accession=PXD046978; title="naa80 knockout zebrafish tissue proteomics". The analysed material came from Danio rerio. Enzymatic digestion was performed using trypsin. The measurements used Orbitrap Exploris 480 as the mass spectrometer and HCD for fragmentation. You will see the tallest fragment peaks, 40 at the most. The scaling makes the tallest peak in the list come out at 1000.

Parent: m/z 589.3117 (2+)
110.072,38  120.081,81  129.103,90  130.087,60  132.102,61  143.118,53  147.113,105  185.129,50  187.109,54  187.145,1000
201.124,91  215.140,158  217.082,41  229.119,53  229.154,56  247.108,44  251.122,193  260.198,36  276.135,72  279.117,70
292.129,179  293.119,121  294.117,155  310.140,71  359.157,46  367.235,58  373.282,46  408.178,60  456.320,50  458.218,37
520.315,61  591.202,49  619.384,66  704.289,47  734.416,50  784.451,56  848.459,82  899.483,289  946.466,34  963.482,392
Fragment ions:
m/z 129.103: y1-H2O
m/z 130.087: y1-NH3
m/z 147.113: y1
m/z 187.145: a2
m/z 201.124: internal LD-CO
m/z 215.140: b2
m/z 229.119: internal LD
m/z 260.198: y2
m/z 373.282: y3
m/z 456.320: y4-CH4SO
m/z 520.315: y4
m/z 619.384: y5
m/z 734.416: y6
m/z 848.459: y7
m/z 899.483: y8-CH4SO
m/z 946.466: y8-NH3
m/z 963.482: y8
Likeliest peptide: TLDNDVM[Oxidation]LIK, high, 99%
Modified residues: oxidation on M7
Precursor mass error: +2.4 ppm
Explained intensity: 61%
Bonds covered: 8 of 9
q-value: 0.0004
Protein: trypsin (prss1, Q561Z7)
Location: 104-113
Protein's organism: Danio rerio
Precursor neutral mass: 1176.609 Da
Peptide ends: one end was not made by the enzyme